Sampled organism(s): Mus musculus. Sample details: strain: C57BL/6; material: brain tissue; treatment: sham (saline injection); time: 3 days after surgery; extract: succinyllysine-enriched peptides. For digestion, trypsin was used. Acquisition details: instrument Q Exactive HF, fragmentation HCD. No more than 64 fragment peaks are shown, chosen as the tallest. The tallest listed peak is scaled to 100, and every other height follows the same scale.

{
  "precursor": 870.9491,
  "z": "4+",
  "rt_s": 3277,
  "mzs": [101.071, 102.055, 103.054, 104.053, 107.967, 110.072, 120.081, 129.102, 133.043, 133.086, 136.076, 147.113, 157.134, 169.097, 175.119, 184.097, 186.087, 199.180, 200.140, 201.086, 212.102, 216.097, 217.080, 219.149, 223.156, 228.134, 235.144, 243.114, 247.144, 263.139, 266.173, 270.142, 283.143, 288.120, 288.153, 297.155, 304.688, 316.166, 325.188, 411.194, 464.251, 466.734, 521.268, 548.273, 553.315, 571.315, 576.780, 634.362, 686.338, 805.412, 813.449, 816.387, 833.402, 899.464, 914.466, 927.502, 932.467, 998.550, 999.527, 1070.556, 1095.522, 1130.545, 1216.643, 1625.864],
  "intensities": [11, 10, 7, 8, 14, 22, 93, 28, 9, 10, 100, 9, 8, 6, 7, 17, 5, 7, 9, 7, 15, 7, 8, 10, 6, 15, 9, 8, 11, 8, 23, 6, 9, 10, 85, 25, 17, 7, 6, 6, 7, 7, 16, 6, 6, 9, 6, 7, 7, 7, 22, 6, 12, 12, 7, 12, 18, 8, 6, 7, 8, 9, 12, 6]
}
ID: VFC(cam)GQLGAVYVFSEALNPAQIFAVHQLGPGYK
Confidence: 90%
Modified residues: carbamidomethylation on C3 | Molecular formula: C163H242N40O43S | Monoisotopic mass: 3479.7700 Da | Mass error: -0.8 ppm | Intensity explained: 65% | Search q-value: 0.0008 | Organism: Mus musculus
Ion assignments:
| m/z | ion |
|---|---|
| 101.071 | imm(Q) |
| 102.055 | imm(E) |
| 110.072 | imm(H) |
| 120.081 | imm(F) |
| 129.102 | y1-H2O |
| 133.043 | imm(C(cam)) |
| 136.076 | imm(Y) |
| 147.113 | y1 |
| 169.097 | int. PA |
| 186.087 | int. GQ |
| 200.140 | int. LN-CO |
| 201.086 | int. EA |
| 212.102 | int. NP |
| 217.080 | int. SE |
| 219.149 | a2 |
| 228.134 | int. LN |
| 235.144 | int. VY-CO |
| 247.144 | b2 |
| 263.139 | int. VY |
| 283.143 | int. NPA |
| 288.120 | int. SEA |
| 297.155 | int. PAQ |
| 325.188 | int. LNP |
| 464.251 | y4 |
| 521.268 | y5 |
| 634.362 | y6 |
| 813.449 | y15++ |
| 816.387 | b8-NH3 |
| 833.402 | b8 |
| 899.464 | y8 |
| 914.466 | b9-H2O |
| 932.467 | b9 |
| 998.550 | y9 |
| 1070.556 | y20++ |
| 1095.522 | b10 |
| 1216.643 | y11 |
| 1625.864 | y15 |